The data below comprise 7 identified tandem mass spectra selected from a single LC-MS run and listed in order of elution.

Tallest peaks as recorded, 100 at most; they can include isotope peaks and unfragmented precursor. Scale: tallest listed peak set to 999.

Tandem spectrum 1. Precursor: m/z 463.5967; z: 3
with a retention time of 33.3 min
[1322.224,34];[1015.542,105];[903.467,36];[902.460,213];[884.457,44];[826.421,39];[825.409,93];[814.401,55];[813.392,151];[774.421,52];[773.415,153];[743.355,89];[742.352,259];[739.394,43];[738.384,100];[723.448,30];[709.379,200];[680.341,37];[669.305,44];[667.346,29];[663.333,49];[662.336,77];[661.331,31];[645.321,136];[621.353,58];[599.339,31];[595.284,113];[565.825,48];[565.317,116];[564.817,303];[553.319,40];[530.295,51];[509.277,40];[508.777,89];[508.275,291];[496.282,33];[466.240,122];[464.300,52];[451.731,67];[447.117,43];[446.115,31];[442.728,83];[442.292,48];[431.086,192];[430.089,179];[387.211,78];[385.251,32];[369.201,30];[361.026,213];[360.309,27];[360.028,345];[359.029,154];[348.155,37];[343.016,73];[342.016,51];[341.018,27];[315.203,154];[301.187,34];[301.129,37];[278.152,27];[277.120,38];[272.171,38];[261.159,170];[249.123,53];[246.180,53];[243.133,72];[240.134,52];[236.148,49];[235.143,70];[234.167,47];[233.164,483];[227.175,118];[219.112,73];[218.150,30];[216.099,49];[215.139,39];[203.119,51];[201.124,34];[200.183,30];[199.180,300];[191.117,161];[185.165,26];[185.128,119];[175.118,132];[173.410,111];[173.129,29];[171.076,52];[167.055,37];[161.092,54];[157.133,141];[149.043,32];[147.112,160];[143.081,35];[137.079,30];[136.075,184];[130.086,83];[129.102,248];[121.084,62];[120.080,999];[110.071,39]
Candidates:
#1 FLILEKDNTPAK (prob. 0.99)
Order taken from the database: N8-T9
Assignments: 147.112 [y1] | 218.150 [y2] | 315.203 [y3] | 530.295 [y5] | 645.321 [y6] | 773.415 [y7] | 387.211 [y7++] | 902.460 [y8] | 451.731 [y8++] | 1015.542 [y9] | 508.275 [y9++] | 564.817 [y10++] | 621.353 [y11++] | 261.159 [b2] | 129.102 [y1-H2O] | 130.086 [y1-NH3] | 201.124 [y2-NH3] | 442.728 [y8-H2O++] | 233.164 [a2] | 120.080 [immonium F] | 121.084 [immonium F 13C] | 234.167 [a2 13C] | 508.777 [y9++ 13C] | 509.277 [y9++ 13C2] | 565.317 [y10++ 13C] | 774.421 [y7 13C] | 903.467 [y8 13C]

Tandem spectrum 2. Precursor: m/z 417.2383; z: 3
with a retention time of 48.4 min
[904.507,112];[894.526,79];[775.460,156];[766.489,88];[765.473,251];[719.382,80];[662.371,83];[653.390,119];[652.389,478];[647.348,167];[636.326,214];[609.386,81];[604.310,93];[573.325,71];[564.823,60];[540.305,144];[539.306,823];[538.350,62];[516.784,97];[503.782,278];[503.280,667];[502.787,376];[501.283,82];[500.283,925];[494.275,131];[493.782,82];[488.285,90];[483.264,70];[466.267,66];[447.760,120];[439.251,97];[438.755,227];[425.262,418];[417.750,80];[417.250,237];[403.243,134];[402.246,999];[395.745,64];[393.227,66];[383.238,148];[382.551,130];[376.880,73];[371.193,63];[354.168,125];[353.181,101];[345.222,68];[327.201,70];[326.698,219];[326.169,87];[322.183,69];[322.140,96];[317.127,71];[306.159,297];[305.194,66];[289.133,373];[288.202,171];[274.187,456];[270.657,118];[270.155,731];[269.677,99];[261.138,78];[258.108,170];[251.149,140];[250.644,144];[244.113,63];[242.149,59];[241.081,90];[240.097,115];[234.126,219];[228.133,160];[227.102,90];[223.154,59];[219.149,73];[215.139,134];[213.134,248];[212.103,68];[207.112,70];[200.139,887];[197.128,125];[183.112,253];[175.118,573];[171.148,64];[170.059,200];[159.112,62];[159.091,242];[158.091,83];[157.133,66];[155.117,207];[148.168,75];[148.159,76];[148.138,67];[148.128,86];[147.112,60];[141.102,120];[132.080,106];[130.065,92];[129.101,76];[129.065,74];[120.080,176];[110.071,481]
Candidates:
#1 NLQEILHGAVR (prob. 0.99)
Order taken from the database: N1-L2
Assignments: 175.118 [y1] | 274.187 [y2] | 345.222 [y3] | 402.246 [y4] | 539.306 [y5] | 270.155 [y5++] | 652.389 [y6] | 326.698 [y6++] | 765.473 [y7] | 383.238 [y7++] | 894.526 [y8] | 447.760 [y8++] | 228.133 [b2] | 158.091 [y1-NH3] | 438.755 [y8-H2O++] | 439.251 [y8-NH3++] | 502.787 [y9-H2O++] | 503.280 [y9-NH3++] | 200.139 [a2] | 129.065 [internal GA] | 223.154 [internal LH-CO] | 240.097 [internal QE-H2O] | 242.149 [internal LQ] | 251.149 [internal LH] | 258.108 [internal QE] | 353.181 [internal LQE-H2O] | 371.193 [internal LQE] | 110.071 [immonium H] | 270.657 [y5++ 13C] | 327.201 [y6++ 13C] | 503.782 [y9-NH3++ 13C] | 540.305 [y5 13C] | 653.390 [y6 13C]

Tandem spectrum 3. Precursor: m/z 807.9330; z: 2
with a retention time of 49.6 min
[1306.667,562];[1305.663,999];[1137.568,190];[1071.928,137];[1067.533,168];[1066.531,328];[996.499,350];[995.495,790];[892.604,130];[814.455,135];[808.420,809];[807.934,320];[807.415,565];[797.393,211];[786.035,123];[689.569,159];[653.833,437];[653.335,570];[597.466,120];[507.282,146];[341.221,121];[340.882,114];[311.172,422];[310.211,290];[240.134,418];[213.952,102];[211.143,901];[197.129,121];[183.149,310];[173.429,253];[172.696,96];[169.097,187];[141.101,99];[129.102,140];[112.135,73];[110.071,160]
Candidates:
#1 LPVPAAAPTPWETHK (prob. 0.90)
Order taken from the database: L1-P2, P4-A5, P8-T9, P10-K15
Assignments: 797.393 [y6] | 995.495 [y8] | 1066.531 [y9] | 1137.568 [y10] | 1305.663 [y12] | 653.335 [y12++] | 211.143 [b2] | 310.211 [b3] | 129.102 [y1-H2O] | 183.149 [a2] | 807.934 [p++] | 141.101 [internal PA-CO] | 169.097 [internal PA] | 197.129 [internal PV] | 240.134 [internal PAA] | 311.172 [internal PAAA] | 110.071 [immonium H] | 653.833 [y12++ 13C] | 996.499 [y8 13C] | 1067.533 [y9 13C] | 1306.667 [y12 13C]

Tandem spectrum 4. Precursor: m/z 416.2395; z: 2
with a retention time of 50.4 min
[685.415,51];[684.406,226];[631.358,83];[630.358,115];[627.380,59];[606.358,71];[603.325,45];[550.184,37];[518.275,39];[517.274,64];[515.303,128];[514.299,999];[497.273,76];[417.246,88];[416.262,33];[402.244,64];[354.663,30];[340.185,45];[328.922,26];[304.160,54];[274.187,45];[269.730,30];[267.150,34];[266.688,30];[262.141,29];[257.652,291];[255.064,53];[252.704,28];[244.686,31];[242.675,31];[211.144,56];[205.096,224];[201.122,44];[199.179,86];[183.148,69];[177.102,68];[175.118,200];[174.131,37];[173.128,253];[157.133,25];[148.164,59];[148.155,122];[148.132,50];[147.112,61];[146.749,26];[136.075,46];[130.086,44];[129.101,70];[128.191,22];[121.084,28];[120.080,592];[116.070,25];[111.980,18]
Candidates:
#1 FGIPIER (prob. 0.85)
#2 FGLPLER (prob. 0.15)
Order taken from the database: P4-I5
Assignments (top candidate): 175.118 [y1] | 304.160 [y2] | 514.299 [y4] | 257.652 [y4++] | 627.380 [y5] | 684.406 [y6] | 205.096 [b2] | 497.273 [y4-NH3] | 177.102 [a2] | 183.148 [internal IP-CO] | 211.144 [internal IP] | 340.185 [internal PIE] | 120.080 [immonium F] | 121.084 [immonium F 13C] | 515.303 [y4 13C] | 685.415 [y6 13C]

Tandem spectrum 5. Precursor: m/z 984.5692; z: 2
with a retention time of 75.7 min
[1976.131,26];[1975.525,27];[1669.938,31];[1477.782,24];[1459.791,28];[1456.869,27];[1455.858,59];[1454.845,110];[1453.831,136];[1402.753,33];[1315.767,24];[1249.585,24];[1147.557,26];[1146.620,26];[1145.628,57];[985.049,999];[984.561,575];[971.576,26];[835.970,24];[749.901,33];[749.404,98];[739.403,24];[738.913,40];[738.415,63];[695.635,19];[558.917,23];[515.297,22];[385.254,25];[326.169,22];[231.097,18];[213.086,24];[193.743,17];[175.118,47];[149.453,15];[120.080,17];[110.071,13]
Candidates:
#1 KGLPLGSAVSSPVLFSPVGR (prob. 0.90)
Order taken from the database: K1-L3, P4-L5, S7-V9, P12-F15, S16-G19
Assignments: 175.118 [y1] | 515.297 [y5] | 971.576 [y9] | 1145.628 [y11] | 1402.753 [y14] | 1459.791 [y15] | 1669.938 [y17] | 1453.831 [b15] | 984.561 [p++] | 120.080 [immonium F] | 1454.845 [b15 13C] | 1455.858 [b15 13C2] | 1456.869 [b15 13C3]

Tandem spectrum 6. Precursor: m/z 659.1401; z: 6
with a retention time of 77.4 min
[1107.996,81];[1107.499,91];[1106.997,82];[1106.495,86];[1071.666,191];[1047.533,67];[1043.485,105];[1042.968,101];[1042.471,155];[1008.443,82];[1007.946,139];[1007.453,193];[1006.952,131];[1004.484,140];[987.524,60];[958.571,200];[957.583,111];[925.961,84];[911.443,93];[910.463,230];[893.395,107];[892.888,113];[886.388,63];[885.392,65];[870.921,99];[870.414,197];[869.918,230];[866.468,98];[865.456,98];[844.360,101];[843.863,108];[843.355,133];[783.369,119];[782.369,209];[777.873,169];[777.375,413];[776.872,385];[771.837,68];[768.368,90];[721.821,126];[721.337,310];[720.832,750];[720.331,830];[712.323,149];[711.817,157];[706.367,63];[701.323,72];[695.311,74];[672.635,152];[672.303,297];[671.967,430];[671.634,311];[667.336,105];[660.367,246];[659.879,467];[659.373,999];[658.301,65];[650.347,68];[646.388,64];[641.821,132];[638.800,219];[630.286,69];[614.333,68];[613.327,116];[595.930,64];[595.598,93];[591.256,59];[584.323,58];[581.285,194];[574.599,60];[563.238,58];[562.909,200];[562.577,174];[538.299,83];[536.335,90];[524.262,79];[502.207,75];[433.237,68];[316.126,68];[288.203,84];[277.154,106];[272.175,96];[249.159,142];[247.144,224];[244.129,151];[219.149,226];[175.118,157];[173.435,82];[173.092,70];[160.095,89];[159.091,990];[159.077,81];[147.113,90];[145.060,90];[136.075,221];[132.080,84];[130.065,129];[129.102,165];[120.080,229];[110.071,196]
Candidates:
#1 SGVMSEKDHMVTMHDVLDAQWLYDNHKDESYLR (prob. 0.99)
Order taken from the database: S1-G2, M4-E6, K7-D15, L17-D18, S30-Y31
Assignments: 175.118 [y1] | 288.203 [y2] | 538.299 [y4] | 667.336 [y5] | 782.369 [y6] | 910.463 [y7] | 1047.533 [y8] | 524.262 [y8++] | 581.285 [y9++] | 638.800 [y10++] | 720.331 [y11++] | 776.872 [y12++] | 869.918 [y13++] | 145.060 [b2] | 244.129 [b3] | 591.256 [b6] | 843.355 [b15++] | 562.577 [b15+++] | 892.888 [b16++] | 595.598 [b16+++] | 1006.952 [b18++] | 671.634 [b18+++] | 1042.471 [b19++] | 695.311 [b19+++] | 1106.495 [b20++] | 630.286 [y10-NH3++] | 711.817 [y11-NH3++] | 768.368 [y12-NH3++] | 701.323 [b7-H2O] | 249.159 [internal LY-CO] | 277.154 [internal LY] | 110.071 [immonium H] | 136.075 [immonium Y] | 159.091 [immonium W] | 160.095 [immonium W 13C] | 562.909 [b15+++ 13C] | 563.238 [b15+++ 13C2] | 595.930 [b16+++ 13C] | 671.967 [b18+++ 13C] | 672.303 [b18+++ 13C2] | 672.635 [b18+++ 13C3] | 712.323 [y11-NH3++ 13C] | 720.832 [y11++ 13C] | 721.337 [y11++ 13C2] | 777.375 [y12++ 13C] | 777.873 [y12++ 13C2] | 783.369 [y6 13C] | 843.863 [b15++ 13C] | 844.360 [b15++ 13C2] | 870.414 [y13++ 13C] | 870.921 [y13++ 13C2] | 893.395 [b16++ 13C] | 1007.453 [b18++ 13C] | 1007.946 [b18++ 13C2] | 1008.443 [b18++ 13C3] | 1042.968 [b19++ 13C] | 1106.997 [b20++ 13C] | 1107.499 [b20++ 13C2] | 1107.996 [b20++ 13C3]

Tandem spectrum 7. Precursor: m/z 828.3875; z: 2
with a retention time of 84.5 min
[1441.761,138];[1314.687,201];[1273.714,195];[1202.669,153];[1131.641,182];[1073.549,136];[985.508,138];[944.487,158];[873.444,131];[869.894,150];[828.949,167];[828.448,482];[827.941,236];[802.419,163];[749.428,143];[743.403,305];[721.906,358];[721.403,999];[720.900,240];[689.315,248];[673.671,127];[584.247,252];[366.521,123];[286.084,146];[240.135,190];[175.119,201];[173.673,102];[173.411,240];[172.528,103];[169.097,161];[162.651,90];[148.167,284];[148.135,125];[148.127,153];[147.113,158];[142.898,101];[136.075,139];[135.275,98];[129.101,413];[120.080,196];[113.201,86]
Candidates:
#1 [-17.0265]-QC[+71.0371]ANLQAAIADAEQR (prob. 0.90)
Assignments: 175.119 [y1] | 689.315 [y6] | 802.419 [y7] | 873.444 [y8] | 944.487 [y9] | 286.084 [b2] | 584.247 [b5]

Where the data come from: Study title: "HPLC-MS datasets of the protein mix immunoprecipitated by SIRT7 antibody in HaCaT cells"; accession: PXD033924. The origin of the sample is Homo sapiens. Experimental condition: strain: HaCaT; material: keratinocyte cell lysate; medium: DMEM with 10% fetal bovine serum. The proteins had been digested by trypsin. Recorded with HCD fragmentation (instrument: Orbitrap Fusion).